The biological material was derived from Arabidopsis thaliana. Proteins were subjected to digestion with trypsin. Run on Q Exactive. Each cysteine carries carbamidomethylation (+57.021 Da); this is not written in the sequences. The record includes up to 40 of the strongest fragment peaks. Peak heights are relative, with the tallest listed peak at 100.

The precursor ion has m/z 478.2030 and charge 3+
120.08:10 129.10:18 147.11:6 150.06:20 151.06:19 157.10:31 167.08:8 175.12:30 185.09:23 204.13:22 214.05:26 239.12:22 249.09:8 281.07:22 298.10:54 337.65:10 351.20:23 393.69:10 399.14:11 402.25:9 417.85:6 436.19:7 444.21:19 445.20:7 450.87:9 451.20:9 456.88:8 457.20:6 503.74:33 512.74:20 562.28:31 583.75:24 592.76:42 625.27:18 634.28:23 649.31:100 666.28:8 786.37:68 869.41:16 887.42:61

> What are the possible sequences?
1. TM(ox)CHTHSCNLR - 99%

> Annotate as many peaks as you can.
175.12 y1, 185.09 b2-CH4SO, 239.12 int. HT, 249.09 b2, 298.10 int. CH, 393.69 y6++, 399.14 int. CHT, 402.25 y3, 444.21 y7++, 456.88 precursor-CH4SO+++, 503.74 y8-H2O++, 512.74 y8++, 562.28 y4, 583.75 y9-H2O++, 592.76 y9++, 634.28 y10-CH4SO++, 649.31 y5, 666.28 y10++, 786.37 y6, 869.41 y7-H2O, 887.42 y7

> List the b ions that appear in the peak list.
b2.

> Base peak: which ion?
The ion at m/z 649.31 is y5, corresponding to the last 5 residues (SCNLR), charge 1+.

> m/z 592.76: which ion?
The peak at m/z 592.76 is y9++: the last 9 residues (CHTHSCNLR), charge 2+.